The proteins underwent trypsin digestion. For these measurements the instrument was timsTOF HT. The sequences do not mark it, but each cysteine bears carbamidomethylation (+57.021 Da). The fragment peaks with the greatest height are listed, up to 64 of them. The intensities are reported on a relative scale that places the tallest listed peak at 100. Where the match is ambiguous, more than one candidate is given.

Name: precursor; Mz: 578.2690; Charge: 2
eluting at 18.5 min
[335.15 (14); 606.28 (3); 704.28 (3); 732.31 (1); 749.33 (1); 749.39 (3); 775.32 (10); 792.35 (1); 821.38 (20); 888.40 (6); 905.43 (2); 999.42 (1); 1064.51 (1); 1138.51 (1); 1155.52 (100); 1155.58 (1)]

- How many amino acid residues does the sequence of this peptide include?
  9 amino acid residues.

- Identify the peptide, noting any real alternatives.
  #1 SYIADRDCR: almost certain, 99%

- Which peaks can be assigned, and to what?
  335.15 y2, 606.28 y4, 792.35 y6, 905.43 y7, 821.38 b7, 704.28 y5-NH3, 775.32 y6-NH3, 888.40 y7-NH3, 1155.52 prec